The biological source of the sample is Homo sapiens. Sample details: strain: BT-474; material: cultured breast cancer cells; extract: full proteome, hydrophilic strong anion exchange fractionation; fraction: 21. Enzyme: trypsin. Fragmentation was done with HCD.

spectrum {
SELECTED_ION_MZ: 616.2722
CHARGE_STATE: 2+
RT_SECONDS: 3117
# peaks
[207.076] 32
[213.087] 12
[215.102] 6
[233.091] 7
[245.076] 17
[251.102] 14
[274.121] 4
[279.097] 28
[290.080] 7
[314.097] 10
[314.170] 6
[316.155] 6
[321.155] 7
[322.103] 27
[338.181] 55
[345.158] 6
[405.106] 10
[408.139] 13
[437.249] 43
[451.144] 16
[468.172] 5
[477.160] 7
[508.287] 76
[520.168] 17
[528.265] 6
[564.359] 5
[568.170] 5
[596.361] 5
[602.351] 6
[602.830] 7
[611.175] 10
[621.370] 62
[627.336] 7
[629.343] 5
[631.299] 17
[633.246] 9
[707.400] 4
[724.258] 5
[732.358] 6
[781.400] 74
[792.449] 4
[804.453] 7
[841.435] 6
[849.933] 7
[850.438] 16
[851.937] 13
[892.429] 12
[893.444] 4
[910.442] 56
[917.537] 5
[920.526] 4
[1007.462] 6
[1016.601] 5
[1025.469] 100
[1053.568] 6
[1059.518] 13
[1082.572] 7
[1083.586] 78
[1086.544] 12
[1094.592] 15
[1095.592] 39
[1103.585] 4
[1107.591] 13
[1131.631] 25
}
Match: [Carbamyl]-YDEC[Carbamidomethyl]LAVYR - 0.99
PTMs: carbamylation on the N-terminus and carbamidomethylation on C4
Organism: Homo sapiens
Order not fixed by the main ion series: Y8-R9
Ions assigned: 207.08 is b1, 245.08 is int DE, 274.12 is int C[Carbamidomethyl]L, 290.08 is int EC[Carbamidomethyl], 321.16 is y2-NH3, 322.10 is b2, 338.18 is y2, 345.16 is int C[Carbamidomethyl]LA, 405.11 is int DEC[Carbamidomethyl], 437.25 is y3, 451.14 is b3, 508.29 is y4, 611.18 is b4, 621.37 is y5, 724.26 is b5, 781.40 is y6, 892.43 is y7-H2O, 910.44 is y7, 1007.46 is y8-H2O, 1025.47 is y8